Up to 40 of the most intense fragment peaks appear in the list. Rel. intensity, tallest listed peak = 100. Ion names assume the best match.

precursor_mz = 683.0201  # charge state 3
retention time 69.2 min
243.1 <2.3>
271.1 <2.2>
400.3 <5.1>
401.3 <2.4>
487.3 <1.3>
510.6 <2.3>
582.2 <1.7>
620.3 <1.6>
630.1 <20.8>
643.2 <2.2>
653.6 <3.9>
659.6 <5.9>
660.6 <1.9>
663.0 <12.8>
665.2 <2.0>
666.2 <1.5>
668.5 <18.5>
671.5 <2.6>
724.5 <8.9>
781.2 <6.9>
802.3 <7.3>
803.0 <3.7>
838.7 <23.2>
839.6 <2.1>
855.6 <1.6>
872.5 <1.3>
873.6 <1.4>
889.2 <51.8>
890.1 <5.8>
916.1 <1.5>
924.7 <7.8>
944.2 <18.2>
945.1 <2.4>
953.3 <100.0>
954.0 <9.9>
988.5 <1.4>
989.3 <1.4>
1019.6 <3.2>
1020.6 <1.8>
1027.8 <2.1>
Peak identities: a4 243.1, b4 271.1, y17-H2O+++ or y17-NH3+++ 630.1, y11++ 643.2, y18+++ 659.6, y12++ 724.5, y13++ 781.2, y14++ 838.7, y15++ 889.2, y16++ 924.7, y17-H2O++ 944.2, y17++ 953.3
Leading candidate: AAGATDIYAVELSPERQQK
Match confidence: high, 99%
Error: +0.1 ppm | Residues whose order the peaks leave open: A9-K19

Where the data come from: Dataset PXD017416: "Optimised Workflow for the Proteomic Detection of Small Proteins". The origin of the sample is Bacillus subtilis subsp. subtilis str. 168. Recorded for this sample: strain: 168 trp+; material: cells; extract: Lys-C digest; method: LTQ Orbitrap Elite, CID. Method used for fragmentation: CID. Low-resolution MS/MS; allow 0.5 m/z on fragment masses.